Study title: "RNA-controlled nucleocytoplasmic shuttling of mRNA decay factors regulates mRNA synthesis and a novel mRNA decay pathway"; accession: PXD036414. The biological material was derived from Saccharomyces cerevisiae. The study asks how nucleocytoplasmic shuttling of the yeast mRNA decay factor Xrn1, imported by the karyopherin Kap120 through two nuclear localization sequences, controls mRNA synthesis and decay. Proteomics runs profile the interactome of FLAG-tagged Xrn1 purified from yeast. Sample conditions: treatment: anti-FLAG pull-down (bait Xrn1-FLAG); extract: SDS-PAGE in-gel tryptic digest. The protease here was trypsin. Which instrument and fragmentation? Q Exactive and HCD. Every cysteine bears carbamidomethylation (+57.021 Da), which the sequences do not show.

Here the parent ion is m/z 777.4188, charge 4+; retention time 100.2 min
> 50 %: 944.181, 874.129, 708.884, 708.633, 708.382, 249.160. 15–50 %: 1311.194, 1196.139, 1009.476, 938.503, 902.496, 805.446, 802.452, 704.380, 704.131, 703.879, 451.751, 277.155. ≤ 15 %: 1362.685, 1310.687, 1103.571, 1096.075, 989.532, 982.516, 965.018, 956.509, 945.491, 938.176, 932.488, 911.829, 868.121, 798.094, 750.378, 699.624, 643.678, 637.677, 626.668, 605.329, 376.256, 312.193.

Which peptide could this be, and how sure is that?
  YLPITQSLNITHLIHSATNSPSINDKTK: 0.99

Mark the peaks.
y26^4 isotope: 708.633
a2: 249.160
y26^4 2nd isotope: 708.884
y26^4: 708.382
y26^3: 944.181
y24^3: 874.129
y8: 902.496
b2: 277.155
y8^2: 451.751
y24^2 isotope: 1311.194
y22^2: 1196.139
y7: 805.446
y9: 989.532
y3: 376.256
y24^2: 1310.687
y14^2: 750.378
y25^3: 911.829
internal-PIT: 312.193
y18^2: 982.516
y10: 1103.571
y20^2: 1096.075
y5: 605.329
y13: 1362.685